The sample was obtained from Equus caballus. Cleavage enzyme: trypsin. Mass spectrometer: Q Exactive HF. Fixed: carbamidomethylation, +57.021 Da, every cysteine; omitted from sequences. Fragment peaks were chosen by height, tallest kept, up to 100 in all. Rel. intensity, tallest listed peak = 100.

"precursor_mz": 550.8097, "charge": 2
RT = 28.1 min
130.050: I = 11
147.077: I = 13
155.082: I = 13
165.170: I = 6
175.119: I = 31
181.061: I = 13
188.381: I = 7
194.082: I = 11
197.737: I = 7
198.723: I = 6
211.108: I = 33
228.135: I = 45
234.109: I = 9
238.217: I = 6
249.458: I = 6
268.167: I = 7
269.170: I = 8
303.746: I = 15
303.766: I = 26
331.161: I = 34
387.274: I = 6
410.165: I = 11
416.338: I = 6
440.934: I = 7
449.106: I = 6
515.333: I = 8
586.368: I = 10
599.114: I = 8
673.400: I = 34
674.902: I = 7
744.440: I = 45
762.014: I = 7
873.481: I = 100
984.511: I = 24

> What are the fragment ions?
175.119: y1; 387.274: y3; 515.333: y4; 586.368: y5; 673.400: y6; 744.440: y7; 873.481: y8; 228.135: b2; 984.511: y9-17; 211.108: b2-17

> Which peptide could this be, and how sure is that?
  VQEASAQVLR: 0.99